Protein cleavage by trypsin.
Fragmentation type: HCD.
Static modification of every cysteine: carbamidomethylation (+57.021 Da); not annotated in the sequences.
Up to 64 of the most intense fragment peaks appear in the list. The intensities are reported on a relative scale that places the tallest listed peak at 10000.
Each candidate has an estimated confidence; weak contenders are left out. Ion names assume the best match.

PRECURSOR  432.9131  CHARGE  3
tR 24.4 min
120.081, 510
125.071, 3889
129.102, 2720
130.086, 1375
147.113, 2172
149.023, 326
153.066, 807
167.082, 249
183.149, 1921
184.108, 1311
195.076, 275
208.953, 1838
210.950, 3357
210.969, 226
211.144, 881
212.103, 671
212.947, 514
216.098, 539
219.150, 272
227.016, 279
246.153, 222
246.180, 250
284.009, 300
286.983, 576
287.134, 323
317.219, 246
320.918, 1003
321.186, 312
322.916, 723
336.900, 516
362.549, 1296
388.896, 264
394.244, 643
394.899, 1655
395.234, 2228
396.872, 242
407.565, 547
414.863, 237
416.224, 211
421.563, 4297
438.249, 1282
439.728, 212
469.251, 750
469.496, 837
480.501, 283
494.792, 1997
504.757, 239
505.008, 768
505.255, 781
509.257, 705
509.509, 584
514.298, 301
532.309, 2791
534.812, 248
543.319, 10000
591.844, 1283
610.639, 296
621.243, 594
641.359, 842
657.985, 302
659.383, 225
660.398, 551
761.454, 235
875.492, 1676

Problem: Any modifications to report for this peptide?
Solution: Modifications to report: none.

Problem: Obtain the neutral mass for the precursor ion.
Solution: A neutral mass of 1295.717 Da follows from (m/z − 1.00728) × 3.

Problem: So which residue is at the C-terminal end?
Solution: K, that is, lysine.

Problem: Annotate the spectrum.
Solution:
  147.11 y1
  246.18 y2
  317.22 y3
  532.31 y5
  660.40 y6
  761.45 y7
  875.49 y8
  438.25 y8^2
  494.79 y9^2
  543.32 y10^2
  362.55 y10^3
  591.84 y11^2
  394.90 y11^3
  212.10 b2
  129.10 y1-18
  130.09 y1-17
  514.30 y5-18
  195.08 b2-17
  184.11 a2
  287.13 internal-SQA
  641.36 internal-PINTKS
  395.23 y11^3 isotope

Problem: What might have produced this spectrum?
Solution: NPPINTKSQAVK
Conf.: 99%
Alternatives: none